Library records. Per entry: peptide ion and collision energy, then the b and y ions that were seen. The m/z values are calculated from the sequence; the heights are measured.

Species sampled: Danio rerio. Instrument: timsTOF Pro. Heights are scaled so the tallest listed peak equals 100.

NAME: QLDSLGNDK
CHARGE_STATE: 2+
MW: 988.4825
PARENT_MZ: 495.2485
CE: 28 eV
m/e	Rel. Int.	Annotation
262.140	31	y2
357.177	28	b3
376.183	57	y3
433.204	84	y4
546.288	36	y5
633.320	87	y6
728.357	8	b7
748.347	100	y7
843.384	8	b8
861.431	41	y8

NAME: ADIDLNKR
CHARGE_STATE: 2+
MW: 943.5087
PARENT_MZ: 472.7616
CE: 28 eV
m/e	Rel. Int.	Annotation
300.155	5	b3
303.214	13	y2
415.182	6	b4
417.257	35	y3
528.266	2	b5
530.341	73	y4
642.309	6	b6
645.368	100	y5
758.452	23	y6
770.404	6	b7
873.479	3	y7

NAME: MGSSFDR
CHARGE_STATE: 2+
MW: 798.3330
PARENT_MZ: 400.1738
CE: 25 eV
m/e	Rel. Int.	Annotation
290.146	27	y2
437.214	49	y3
524.246	18	y4
611.278	50	y5
668.300	100	y6

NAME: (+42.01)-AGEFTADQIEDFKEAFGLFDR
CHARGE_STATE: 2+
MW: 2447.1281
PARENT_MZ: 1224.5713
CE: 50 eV
m/e	Rel. Int.	Annotation
290.146	42	y2
300.119	93	b3
437.214	61	y3
447.187	89	b4
548.235	19	b5
550.298	25	y4
607.320	100	y5
619.272	6	b6
734.299	16	b7
754.388	44	y6
825.425	54	y7
862.358	37	b8
954.468	31	y8
975.442	14	b9
1082.563	20	y9
1104.484	7	b10
1219.511	28	b11
1229.631	18	y10
1344.658	6	y11
1473.701	6	y12
1586.785	21	y13

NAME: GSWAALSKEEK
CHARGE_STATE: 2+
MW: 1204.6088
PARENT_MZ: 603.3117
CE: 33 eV
m/e	Rel. Int.	Annotation
276.155	45	y2
331.140	60	b3
402.177	100	b4
405.198	62	y3
473.214	47	b5
533.293	63	y4
586.298	24	b6
620.325	65	y5
673.330	18	b7
733.409	64	y6
804.446	38	y7
875.483	64	y8
930.468	16	b9
1059.510	51	b10
1061.563	10	y9

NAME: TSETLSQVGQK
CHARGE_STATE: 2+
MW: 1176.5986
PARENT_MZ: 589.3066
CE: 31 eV
m/e	Rel. Int.	Annotation
318.130	30	b3
332.193	48	y3
419.177	52	b4
431.261	83	y4
532.261	31	b5
559.320	66	y5
646.352	100	y6
747.352	10	b7
759.436	87	y7
846.420	39	b8
860.484	33	y8
989.526	17	y9
1076.558	11	y10

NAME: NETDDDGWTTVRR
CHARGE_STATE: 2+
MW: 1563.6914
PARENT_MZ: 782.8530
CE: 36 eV
m/e	Rel. Int.	Annotation
331.220	83	y2
345.140	86	b3
460.167	48	b4
575.194	38	b5
632.384	59	y5
690.221	16	b6
818.463	62	y6
875.485	90	y7
990.512	100	y8
1034.370	83	b9
1105.538	16	y9
1390.587	16	b12

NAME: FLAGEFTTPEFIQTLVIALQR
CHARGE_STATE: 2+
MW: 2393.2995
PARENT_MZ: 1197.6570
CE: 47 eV
m/e	Rel. Int.	Annotation
261.160	10	b2
303.178	48	y2
332.197	34	b3
389.218	7	b4
416.262	71	y3
487.299	100	y4
518.261	96	b5
600.383	82	y5
665.329	85	b6
699.451	67	y6
766.377	38	b7
812.535	31	y7
867.425	86	b8
913.583	15	y8
964.477	24	b9
1041.641	44	y9
1093.520	16	b10
1154.726	19	y10
1240.589	21	b11
1301.794	15	y11
1353.672	15	b12
1527.889	35	y13

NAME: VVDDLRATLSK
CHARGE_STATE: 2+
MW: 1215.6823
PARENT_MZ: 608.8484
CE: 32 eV
m/e	Rel. Int.	Annotation
199.144	57	b2
234.145	100	y2
314.171	48	b3
347.229	28	y3
429.198	31	b4
448.277	42	y4
519.314	47	y5
542.282	8	b5
675.415	28	y6
698.383	44	b6
769.420	8	b7
788.499	51	y7
870.468	34	b8
903.526	77	y8
983.552	8	b9
1018.553	20	y9
1070.584	32	b10
1117.621	10	y10

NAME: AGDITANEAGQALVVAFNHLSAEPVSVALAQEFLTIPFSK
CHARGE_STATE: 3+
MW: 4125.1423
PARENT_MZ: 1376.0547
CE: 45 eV
m/e	Rel. Int.	Annotation
234.145	22	y2
244.093	18	b3
381.213	11	y3
458.225	26	b5
478.266	100	y4
529.262	5	b6
591.350	10	y5
643.305	21	b7
692.398	21	y6
772.347	17	b8
805.482	8	y7
843.384	18	b9
900.406	5	b10
924.019	11	y17++
952.550	10	y8
988.541	9	y18++
997.010	11	b20++
1028.464	5	b11
1040.526	5	b21++
1067.575	4	y20++
1076.045	23	b22++
1081.593	23	y9
1099.501	5	b12
1140.566	17	b23++
1209.651	11	y10
1212.585	9	b13
1238.627	30	b25++
1280.688	10	y11
1311.654	8	b14
1323.202	4	y24++
1331.677	5	b27++
1358.721	8	y25++
1367.196	9	b28++
1393.773	11	y12
1410.722	17	b15
1459.256	4	b30++
1464.810	8	y13
1481.759	8	b16
1514.331	12	y28++
1587.807	16	b32++

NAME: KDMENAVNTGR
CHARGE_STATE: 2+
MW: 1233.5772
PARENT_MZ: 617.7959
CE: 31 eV
m/e	Rel. Int.	Annotation
232.140	16	y2
244.129	54	b2
333.188	100	y3
375.170	28	b3
447.231	75	y4
504.212	42	b4
546.299	33	y5
617.337	68	y6
618.255	8	b5
689.292	48	b6
731.379	75	y7
788.361	21	b7
860.422	35	y8
902.404	16	b8
991.463	40	y9
1003.451	7	b9
1106.490	17	y10